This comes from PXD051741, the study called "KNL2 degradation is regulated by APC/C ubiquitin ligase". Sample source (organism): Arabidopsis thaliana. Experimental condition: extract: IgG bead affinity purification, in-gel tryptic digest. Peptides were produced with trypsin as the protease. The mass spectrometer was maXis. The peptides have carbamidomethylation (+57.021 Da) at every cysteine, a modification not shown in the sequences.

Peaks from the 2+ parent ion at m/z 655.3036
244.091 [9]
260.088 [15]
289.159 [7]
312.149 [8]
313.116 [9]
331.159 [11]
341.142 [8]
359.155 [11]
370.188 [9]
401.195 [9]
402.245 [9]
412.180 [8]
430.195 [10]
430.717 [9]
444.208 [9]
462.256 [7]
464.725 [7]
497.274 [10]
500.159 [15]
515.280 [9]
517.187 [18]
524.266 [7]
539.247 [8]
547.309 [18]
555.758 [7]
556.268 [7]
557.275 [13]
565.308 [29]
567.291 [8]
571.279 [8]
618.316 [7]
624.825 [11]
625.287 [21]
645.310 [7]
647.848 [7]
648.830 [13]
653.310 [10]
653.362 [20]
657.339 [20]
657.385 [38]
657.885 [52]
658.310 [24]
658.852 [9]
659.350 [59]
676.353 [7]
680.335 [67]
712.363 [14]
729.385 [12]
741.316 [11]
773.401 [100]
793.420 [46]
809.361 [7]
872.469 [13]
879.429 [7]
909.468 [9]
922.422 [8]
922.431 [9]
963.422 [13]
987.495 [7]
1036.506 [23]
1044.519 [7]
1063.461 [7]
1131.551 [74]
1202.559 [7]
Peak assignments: 289.159 = y2, 402.245 = y3, 500.159 = b5-17, 517.187 = b5, 565.308 = y4, 680.335 = y5, 793.420 = y6, 1036.506 = y8
Top hit: SGENEIDYINR (99%)
PTMs: none
Formula: C54H84N16O22
Calculated mass: 1308.5946 Da
Error: -1.5 ppm
Share of listed intensity explained: 20%
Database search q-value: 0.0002
From protein: MAG4 (AXX17_At3g30070, A0A178VJ01)
Position in protein: 708-718
Protein's organism: Arabidopsis thaliana
Order taken from the database: S1-E3, N4-E5, N10-R11